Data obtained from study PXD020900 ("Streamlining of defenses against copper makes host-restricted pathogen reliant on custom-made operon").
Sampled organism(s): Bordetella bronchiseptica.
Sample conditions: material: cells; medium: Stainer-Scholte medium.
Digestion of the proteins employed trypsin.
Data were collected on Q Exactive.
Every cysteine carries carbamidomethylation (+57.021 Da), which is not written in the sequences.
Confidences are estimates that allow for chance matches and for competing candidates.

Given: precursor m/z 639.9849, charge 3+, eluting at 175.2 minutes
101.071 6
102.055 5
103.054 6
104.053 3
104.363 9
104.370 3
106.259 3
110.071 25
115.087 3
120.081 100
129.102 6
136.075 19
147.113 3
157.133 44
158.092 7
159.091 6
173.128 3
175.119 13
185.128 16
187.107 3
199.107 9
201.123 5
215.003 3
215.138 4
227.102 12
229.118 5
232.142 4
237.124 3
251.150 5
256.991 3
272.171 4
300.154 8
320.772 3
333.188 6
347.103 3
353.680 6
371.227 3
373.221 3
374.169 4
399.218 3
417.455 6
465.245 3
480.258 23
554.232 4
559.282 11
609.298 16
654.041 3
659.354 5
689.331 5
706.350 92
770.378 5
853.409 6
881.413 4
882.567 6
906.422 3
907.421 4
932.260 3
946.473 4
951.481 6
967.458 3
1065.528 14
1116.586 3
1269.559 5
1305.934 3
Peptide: ALDVLHSTNNFPEFTGR
Match probability: 99%
Elemental formula: C85H128N24O27
Monoisotopic mass: 1916.9381 Da
Intensity explained: 73%
Bond coverage: 11 of 16
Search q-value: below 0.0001
Source protein: Pyridine nucleotide-disulfide oxidoreductase (L490_4663, A0ABR4RLT9)
Location: 79-95
Species: Bordetella bronchiseptica
Precursor neutral mass: 1916.933 Da
Order not fixed by the main ion series: A1-L2, L5-N9
Interpreted peaks:
102.055	E immonium
110.071	H immonium
120.081	F immonium
157.133	a2
158.092	y1-NH3
175.119	y1
185.128	b2
199.107	int. PE-CO
201.123	int. LD-CO
227.102	int. PE
229.118	int. LD
232.142	y2
251.150	int. LH
300.154	b3
333.188	y3
353.680	y6++
371.227	a4
374.169	int. FPE
399.218	b4
465.245	int. DVLH
480.258	y4
609.298	y5
689.331	y6-NH3
706.350	y6
853.409	y7
951.481	b9
967.458	y8
1065.528	b10